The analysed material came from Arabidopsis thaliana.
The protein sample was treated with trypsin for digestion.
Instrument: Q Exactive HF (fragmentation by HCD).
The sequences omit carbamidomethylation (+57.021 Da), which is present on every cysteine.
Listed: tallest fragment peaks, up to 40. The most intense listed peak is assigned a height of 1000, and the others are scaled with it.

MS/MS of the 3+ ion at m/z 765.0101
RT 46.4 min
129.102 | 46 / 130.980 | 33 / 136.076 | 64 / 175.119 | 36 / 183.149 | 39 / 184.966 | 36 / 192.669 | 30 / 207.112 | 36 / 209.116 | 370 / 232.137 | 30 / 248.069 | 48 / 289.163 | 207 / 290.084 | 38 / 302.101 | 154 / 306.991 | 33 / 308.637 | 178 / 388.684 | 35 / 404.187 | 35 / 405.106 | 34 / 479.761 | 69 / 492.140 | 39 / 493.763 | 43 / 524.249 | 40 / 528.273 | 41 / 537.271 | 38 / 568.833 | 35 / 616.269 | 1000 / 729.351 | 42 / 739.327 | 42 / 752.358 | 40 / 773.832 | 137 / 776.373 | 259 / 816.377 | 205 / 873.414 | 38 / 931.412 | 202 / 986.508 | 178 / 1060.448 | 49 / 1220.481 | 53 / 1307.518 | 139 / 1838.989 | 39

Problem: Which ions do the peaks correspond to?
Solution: y(1) at 175.119 | y(2) at 289.163 | y(3) at 404.187 | y(5) at 616.269 | y(5)++ at 308.637 | y(6) at 729.351 | y(7) at 816.377 | y(8) at 931.412 | y(9) at 1060.448 | y(10) at 1220.481 | y(11) at 1307.518 | b(7) at 776.373 | b(7)++ at 388.684 | b(8) at 873.414 | b(9) at 986.508 | b(9)++ at 493.763 | b(10)++ at 537.271 | b(13)++ at 739.327 | b(10)-H2O++ at 528.273 | b(14)-H2O++ at 773.832 | SC internal at 248.069 | CED internal at 405.106 | SCED internal at 492.140

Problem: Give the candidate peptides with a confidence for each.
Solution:
  ATLHHTDPISCEDSLPDDNR 99%

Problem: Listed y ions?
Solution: y1, y2, y3, y5, y6, y7, y8, y9, y10 and y11.

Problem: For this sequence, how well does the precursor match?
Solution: With a calculated m/z of 765.0098, the error comes to +0.3 ppm.